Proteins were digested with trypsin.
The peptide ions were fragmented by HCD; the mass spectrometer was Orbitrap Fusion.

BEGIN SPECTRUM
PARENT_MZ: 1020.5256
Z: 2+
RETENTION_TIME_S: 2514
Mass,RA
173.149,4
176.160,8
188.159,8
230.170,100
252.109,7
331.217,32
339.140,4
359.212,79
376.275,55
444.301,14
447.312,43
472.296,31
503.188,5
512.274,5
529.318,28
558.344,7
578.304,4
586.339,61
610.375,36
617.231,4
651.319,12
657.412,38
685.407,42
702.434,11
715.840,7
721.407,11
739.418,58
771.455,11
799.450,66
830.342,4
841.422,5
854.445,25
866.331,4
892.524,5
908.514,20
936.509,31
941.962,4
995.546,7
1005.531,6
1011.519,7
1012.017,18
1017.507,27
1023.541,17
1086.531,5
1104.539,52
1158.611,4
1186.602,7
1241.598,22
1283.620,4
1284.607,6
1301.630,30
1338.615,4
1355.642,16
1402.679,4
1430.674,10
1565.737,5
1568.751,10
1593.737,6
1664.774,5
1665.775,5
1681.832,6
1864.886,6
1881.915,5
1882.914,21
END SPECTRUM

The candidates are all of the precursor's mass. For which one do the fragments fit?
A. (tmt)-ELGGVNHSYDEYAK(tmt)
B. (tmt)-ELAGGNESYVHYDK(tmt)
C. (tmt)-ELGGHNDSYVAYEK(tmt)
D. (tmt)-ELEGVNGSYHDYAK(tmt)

Answer: A

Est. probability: 99%
Ion assignments: 230.170 (cleaved tag) | 359.212 (b1) | 799.450 (b6) | 586.339 (b4) | 739.418 (y4) | 376.275 (y1) | 1104.539 (y7) | 447.312 (y2) | 685.407 (b5) | 657.412 (a5) | 610.375 (y3) | 331.217 (a1) | 472.296 (b2) | 936.509 (b7) | 1301.630 (b10) | 529.318 (b3) | 1017.507 (y6) | 854.445 (y5) | 1241.598 (y8) | 908.514 (a7) | 1012.017 (parent-17^2+) | 1023.541 (b8) | 1355.642 (y9) | 444.301 (a2) | 651.319 (b10^2+) | 771.455 (a6) | 721.407 (y4-18) | 1430.674 (b11) | 1568.751 (y12) | 252.109 (internal-NH) | 1011.519 (parent-18^2+) | 715.840 (b11^2+) | 995.546 (a8) | 1186.602 (b9) | 558.344 (a4) | 1593.737 (b12) | 1681.832 (y13) | 1284.607 (b10-17) | 1005.531 (b8-18) | 1665.775 (b13 M+1) | 841.422 (y13^2+) | 512.274 (b8^2+) | 503.188 (internal-HSYD) | 1565.737 (a12) | 1664.774 (b13) | 1086.531 (y7-18) | 1402.679 (a11) | 1158.611 (a9) | 339.140 (internal-NHS) | 1338.615 (y9-17) | 1283.620 (b10-18)